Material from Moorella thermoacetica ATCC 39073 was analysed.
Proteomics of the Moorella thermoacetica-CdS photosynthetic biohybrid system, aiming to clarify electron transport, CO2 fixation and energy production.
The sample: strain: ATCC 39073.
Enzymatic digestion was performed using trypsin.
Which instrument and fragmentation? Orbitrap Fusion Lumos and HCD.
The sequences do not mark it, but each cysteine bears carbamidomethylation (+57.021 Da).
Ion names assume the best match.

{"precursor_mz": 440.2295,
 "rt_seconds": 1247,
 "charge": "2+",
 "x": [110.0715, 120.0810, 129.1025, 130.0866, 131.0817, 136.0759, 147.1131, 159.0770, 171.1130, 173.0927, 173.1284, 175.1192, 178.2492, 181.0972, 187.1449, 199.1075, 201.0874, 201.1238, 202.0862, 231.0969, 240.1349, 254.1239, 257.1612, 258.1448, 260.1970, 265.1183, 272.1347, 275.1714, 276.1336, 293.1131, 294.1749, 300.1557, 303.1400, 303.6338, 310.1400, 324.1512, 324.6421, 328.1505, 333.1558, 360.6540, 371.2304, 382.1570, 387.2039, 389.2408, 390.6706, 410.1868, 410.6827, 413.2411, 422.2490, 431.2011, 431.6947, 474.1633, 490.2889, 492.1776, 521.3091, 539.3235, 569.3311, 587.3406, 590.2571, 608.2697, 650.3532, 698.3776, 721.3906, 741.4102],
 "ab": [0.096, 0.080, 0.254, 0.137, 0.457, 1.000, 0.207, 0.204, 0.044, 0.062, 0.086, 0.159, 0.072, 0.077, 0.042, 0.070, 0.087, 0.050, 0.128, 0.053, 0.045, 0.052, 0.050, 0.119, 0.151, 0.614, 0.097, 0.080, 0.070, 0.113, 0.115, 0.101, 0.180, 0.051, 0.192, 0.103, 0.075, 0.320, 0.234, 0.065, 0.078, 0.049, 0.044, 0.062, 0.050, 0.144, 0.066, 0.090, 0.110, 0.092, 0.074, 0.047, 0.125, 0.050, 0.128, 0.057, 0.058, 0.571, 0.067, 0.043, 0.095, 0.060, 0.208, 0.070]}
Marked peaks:
| m/z | ion |
|---|---|
| 147.1131 | y1 +K |
| 260.1970 | y2 +I |
| 389.2408 | y3 +E |
| 490.2889 | y4 +T |
| 587.3406 | y5 +P |
| 294.1749 | y5++ |
| 293.1131 | b2 +YE |
| 129.1025 | y1-H2O |
| 130.0866 | y1-NH3 |
| 371.2304 | y3-H2O |
| 569.3311 | y5-H2O |
| 698.3776 | y6-H2O |
| 265.1183 | a2 |
| 310.1400 | EPT-H2O internal |
| 328.1505 | EPT internal |
| 136.0759 | imm(Y) |
Candidates:
- YEPTEIK, probability 90%
Modified residues: none | Precursor mass error: +6.7 ppm | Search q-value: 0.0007 | Measured neutral mass: 878.444 Da | Order taken from the database: Y1-E2